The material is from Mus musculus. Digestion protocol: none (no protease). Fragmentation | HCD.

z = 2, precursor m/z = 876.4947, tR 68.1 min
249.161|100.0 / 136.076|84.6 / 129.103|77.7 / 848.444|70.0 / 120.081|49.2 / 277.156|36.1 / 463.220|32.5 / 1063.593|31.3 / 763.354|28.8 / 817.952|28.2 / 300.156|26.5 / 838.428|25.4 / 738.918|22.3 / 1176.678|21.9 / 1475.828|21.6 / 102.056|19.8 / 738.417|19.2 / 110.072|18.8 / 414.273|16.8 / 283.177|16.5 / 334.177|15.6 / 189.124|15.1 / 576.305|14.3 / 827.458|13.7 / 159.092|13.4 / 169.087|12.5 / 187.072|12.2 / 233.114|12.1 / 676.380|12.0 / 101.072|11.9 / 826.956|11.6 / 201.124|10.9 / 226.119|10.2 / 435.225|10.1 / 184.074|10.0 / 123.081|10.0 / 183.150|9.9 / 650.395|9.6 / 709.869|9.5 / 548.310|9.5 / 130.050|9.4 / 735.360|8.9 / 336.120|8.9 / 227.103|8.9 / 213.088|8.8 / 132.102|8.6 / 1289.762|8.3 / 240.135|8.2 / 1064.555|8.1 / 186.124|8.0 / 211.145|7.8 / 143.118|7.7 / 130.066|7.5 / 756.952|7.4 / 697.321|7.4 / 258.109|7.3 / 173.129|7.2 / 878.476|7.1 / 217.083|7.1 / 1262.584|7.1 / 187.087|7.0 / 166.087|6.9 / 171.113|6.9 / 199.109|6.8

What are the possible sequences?
YIGEIIGKRGIVGYDV [firm]

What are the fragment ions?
{"102.056": "imm E", "136.076": "imm Y", "233.114": "y2", "249.161": "a2", "277.156": "b2", "300.156": "int. IGE", "334.177": "b3", "336.120": "int. GYD", "435.225": "a4", "463.220": "b4", "548.310": "a5", "576.305": "b5", "650.395": "b12++", "738.417": "y14++", "738.918": "y14++ M+1", "817.952": "b15++", "878.476": "y8", "1063.593": "y10", "1176.678": "y11", "1289.762": "y12", "1475.828": "y14"}

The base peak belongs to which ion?
The signal at m/z 249.161 corresponds to a2, namely the first 2 residues (YI), charge 1+, minus CO.

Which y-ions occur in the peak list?
y2, y8, y10, y11, y12 and y14.

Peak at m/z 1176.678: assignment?
The ion at m/z 1176.678 is y11, corresponding to the last 11 residues (IGKRGIVGYDV), charge 1+.